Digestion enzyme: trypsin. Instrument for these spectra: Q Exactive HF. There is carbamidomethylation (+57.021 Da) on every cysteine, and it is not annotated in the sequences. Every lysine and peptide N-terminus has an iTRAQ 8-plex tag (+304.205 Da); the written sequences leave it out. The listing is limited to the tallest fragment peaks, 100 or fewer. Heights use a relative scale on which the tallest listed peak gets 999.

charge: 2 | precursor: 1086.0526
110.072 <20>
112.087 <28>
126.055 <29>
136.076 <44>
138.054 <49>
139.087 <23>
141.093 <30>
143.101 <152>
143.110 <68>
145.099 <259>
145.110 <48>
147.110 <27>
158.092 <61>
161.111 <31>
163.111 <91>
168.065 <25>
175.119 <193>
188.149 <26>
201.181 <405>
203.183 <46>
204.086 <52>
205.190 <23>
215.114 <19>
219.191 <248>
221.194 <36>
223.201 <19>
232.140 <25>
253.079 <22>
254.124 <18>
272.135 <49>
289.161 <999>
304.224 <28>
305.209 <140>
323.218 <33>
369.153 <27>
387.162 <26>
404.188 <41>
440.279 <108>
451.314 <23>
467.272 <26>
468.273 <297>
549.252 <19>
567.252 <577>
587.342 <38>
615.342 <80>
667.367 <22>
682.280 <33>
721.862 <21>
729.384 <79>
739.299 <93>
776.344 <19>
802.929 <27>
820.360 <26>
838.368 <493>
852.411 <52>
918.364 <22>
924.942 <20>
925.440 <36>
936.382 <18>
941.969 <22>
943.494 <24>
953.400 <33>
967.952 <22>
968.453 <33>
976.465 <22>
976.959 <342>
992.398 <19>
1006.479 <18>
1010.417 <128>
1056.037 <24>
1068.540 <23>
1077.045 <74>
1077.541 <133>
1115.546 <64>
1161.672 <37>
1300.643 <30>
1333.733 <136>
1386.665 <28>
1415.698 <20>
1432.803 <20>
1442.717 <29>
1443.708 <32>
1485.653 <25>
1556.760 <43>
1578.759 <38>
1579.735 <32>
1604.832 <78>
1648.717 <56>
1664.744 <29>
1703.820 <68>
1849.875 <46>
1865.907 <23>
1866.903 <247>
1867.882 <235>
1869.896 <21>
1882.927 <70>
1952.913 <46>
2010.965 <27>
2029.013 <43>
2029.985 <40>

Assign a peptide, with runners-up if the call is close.
YFNKGDVGDYDGGR
Posterior probability: 99%
Alternatives: none close

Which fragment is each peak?
mz,ion
175.119,y1
232.140,y2
289.161,y3
404.188,y4
567.252,y5
682.280,y6
739.299,y7
838.368,y8
953.400,y9
1010.417,y10
1442.717,y11
721.862,y11^2+
1556.760,y12
1703.820,y13
852.411,y13^2+
468.273,b1
615.342,b2
729.384,b3
1333.733,b6
1432.803,b7
802.929,b9^2+
1882.927,b11
941.969,b11^2+
158.092,y1-17
215.114,y2-17
272.135,y3-17
387.162,y4-17
820.360,y8-18
992.398,y10-18
1865.907,b11-17
440.279,a1
587.342,a2
1077.045,precursor-18^2+
1077.541,precursor-17^2+
112.087,immonium R-17
136.076,immonium Y
1443.708,y11 13C

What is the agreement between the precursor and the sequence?
A theoretical m/z of 1086.0525 puts the error at +0.1 ppm.

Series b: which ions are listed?
b1, b2, b3, b6, b7, b9 and b11.

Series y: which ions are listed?
y1, y2, y3, y4, y5, y6, y7, y8, y9, y10, y11, y12 and y13.